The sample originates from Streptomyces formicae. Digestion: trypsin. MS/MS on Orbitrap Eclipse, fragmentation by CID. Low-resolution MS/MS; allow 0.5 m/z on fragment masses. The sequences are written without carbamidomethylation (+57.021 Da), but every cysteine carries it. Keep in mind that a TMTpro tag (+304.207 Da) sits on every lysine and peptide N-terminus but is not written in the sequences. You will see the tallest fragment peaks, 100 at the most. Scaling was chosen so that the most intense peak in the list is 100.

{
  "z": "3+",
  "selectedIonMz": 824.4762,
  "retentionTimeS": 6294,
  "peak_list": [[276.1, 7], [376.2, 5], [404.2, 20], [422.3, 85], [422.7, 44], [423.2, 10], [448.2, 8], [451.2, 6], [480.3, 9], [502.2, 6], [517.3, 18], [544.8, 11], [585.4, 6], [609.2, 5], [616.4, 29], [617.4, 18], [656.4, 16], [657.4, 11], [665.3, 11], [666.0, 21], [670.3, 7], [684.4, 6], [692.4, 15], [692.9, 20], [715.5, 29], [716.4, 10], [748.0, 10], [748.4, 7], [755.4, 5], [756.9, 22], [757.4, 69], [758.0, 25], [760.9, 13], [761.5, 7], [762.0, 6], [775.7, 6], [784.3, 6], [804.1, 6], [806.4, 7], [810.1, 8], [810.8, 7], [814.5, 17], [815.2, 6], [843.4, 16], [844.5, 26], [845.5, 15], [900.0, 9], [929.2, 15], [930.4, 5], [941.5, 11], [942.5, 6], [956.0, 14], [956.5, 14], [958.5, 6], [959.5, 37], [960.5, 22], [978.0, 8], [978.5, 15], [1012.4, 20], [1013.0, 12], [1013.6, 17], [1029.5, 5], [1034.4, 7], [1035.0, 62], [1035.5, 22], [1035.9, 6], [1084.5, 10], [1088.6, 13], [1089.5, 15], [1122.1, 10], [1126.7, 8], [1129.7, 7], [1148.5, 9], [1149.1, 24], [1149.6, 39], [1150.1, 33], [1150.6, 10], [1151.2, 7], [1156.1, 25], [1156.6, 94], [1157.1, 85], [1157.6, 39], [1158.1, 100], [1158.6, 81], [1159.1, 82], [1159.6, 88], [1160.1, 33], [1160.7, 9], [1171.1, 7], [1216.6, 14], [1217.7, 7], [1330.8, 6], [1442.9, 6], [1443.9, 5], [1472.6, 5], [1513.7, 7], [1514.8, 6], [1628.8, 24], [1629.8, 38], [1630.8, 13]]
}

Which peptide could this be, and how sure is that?
1. VLVVEDEQLLADAVATGLRR - 99%

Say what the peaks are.
404.2 b1
422.3 y8++
480.3 b6++ or y9++
517.3 b2
544.8 b7++
585.4 y5-NH3
616.4 b3
656.4 y6-NH3
665.3 b9++
692.9 y13++
715.5 b4
716.4 b4 iso1
748.0 y14-H2O++
755.4 y7-NH3
756.9 y14++
814.5 y15++
843.4 y8
844.5 b5
845.5 b5 iso1
900.0 b14++
941.5 b6-H2O or y9-NH3
958.5 y9
959.5 b6
960.5 b6 iso1
978.5 y18++
1029.5 y10
1035.0 y19++
1088.6 b7
1149.6 b19++
1216.6 b8
1217.7 b8 iso1
1442.9 b10
1443.9 b10 iso1
1513.7 b11
1514.8 b11 iso1
1628.8 b12